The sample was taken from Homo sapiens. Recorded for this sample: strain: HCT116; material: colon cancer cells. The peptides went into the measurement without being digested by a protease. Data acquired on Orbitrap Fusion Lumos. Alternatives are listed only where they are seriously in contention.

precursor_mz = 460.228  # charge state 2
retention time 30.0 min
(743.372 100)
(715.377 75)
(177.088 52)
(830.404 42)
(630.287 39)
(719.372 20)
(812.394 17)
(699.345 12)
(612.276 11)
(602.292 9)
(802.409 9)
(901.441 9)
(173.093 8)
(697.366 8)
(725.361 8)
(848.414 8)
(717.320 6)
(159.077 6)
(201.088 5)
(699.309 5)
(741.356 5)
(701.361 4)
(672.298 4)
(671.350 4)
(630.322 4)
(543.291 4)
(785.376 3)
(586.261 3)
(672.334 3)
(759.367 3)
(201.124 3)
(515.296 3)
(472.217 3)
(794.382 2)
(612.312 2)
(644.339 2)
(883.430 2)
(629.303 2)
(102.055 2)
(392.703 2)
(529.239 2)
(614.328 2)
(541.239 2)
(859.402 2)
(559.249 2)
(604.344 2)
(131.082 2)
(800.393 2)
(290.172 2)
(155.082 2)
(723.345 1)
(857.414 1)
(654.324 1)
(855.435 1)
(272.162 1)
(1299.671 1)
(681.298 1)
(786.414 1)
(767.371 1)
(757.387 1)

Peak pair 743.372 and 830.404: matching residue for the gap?
Gap: 87.032 | Match: serine (S) | Residue mass: 87.032

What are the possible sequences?
AEDRGTLSA - confident

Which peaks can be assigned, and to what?
b7: 743.37
a7: 715.38
y2: 177.09
b8: 830.40
b6: 630.29
y7: 719.37
b8-H2O: 812.39
b6-H2O: 612.28
a6: 602.29
a8: 802.41
a2: 173.09
b7-H2O: 725.36
y8: 848.41
y2-H2O: 159.08
b2: 201.09
y7-H2O: 701.36
int LS: 201.12
b4: 472.22
imm E: 102.06
b5: 529.24
y6: 604.34
y3: 290.17
y3-H2O: 272.16

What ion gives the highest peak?
m/z 743.372 is identified as b7, representing the first 7 residues (AEDRGTL), charge 1+.